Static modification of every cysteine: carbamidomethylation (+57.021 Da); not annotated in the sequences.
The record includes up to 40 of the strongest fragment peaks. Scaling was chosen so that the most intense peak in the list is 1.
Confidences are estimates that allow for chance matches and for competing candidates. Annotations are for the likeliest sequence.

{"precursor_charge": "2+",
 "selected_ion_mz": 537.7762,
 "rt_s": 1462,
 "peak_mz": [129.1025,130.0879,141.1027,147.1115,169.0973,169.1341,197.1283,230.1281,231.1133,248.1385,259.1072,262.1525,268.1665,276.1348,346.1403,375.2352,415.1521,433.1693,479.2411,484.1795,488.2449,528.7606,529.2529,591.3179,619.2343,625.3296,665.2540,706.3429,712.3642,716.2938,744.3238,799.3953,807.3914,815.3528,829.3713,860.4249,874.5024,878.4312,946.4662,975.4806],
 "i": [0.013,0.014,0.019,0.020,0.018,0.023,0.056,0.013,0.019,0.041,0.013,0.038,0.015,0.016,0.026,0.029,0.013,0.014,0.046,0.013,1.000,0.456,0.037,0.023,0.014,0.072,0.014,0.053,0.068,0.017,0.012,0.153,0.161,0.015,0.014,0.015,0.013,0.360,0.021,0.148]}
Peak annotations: 488.2449 -> y9 2+, 878.4312 -> y8, 807.3914 -> y7, 975.4806 -> y9, 197.1283 -> b2, 706.3429 -> y6, 479.2411 -> y9-H2O 2+, 169.1341 -> a2, 591.3179 -> y5, 147.1115 -> y1, 141.1027 -> int PA-CO, 169.0973 -> int PA, 268.1665 -> b3, 815.3528 -> b8, 860.4249 -> y8-H2O, 130.0879 -> y1-NH3, 129.1025 -> y1-H2O, 744.3238 -> b7
Assignment: VPATDMEALK (confident)
Theoretical neutral mass: 1073.5427 Da
Matched intensity: 64%
Stretches of unproven order: M6-E7

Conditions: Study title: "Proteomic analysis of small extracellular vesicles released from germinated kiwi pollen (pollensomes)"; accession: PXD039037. The specimen is from Actinidia chinensis. Extracellular vesicles (pollensomes) were isolated from the medium of kiwi pollen germinated in vitro and profiled by proteomics. The aim was to characterise the vesicle proteome and its markers such as ALIX homolog. Proteins were subjected to digestion with trypsin. Instrument used: TripleTOF 6600.